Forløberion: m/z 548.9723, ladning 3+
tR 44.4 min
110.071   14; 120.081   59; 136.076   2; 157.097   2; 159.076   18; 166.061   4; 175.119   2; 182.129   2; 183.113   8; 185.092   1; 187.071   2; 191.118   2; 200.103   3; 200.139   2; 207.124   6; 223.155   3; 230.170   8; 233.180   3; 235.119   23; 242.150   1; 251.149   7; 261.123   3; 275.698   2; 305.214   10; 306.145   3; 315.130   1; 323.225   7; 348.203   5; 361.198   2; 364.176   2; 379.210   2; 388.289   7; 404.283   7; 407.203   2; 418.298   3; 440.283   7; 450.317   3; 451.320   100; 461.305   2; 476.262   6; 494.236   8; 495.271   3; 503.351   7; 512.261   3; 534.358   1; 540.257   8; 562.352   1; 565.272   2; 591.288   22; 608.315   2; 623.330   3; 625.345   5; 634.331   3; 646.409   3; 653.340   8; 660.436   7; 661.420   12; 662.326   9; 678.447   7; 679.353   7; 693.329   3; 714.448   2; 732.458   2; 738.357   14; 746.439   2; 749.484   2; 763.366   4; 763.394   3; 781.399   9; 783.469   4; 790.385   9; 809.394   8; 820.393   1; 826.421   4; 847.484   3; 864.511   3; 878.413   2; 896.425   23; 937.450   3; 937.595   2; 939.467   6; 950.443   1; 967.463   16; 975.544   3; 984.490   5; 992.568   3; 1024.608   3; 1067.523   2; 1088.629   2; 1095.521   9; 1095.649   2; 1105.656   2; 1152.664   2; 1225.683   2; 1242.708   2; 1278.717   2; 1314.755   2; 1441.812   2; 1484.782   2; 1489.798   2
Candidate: SAFPHLQDAQVK(+304.21)
Probability: 99%
Other contenders: none
Mods: a TMTpro tag on K12
Elemental formula: C68[13C]7H118N18[15N]2O21
Matched intensity: 71%
Bonds covered: 10 of 11
Observed mass: 1643.895 Da
Explained peaks: 451.320: y1; 275.698: y2^2+; 678.447: y3; 749.484: y4; 864.511: y5; 992.568: y6; 1105.656: y7; 1242.708: y8; 159.076: b2; 306.145: b3; 540.257: b5; 653.340: b6; 781.399: b7; 896.425: b8; 967.463: b9; 1095.521: b10; 660.436: y3-H2O; 661.420: y3-NH3; 732.458: y4-NH3; 847.484: y5-NH3; 975.544: y6-NH3; 1088.629: y7-NH3; 1225.683: y8-NH3; 763.394: b7-H2O; 878.413: b8-H2O; 950.443: b9-NH3; 512.261: a5; 625.345: a6; 939.467: a9; 1067.523: a10; 187.071: internal DA; 200.103: internal AQ; 207.124: internal PH-CO; 223.155: internal HL-CO; 235.119: internal PH; 242.150: internal LQ; 251.149: internal HL; 315.130: internal QDA; 348.203: internal PHL; 379.210: internal HLQ; 476.262: internal PHLQ; 494.236: internal HLQD; 495.271: internal FPHL; 591.288: internal PHLQD; 662.326: internal PHLQDA; 110.071: imm. H; 120.081: imm. F; 305.214: whole tag

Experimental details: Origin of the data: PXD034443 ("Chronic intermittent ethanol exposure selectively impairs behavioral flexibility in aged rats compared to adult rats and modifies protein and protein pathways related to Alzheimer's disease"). Sample species: Rattus norvegicus. The sample: material: hippocampus; time: young adult (8 weeks old at start); tmt mix: ethanol gavage and water gavage rats; fraction: 20. The digesting enzyme was trypsin. The mass spectrometer was Q Exactive HF.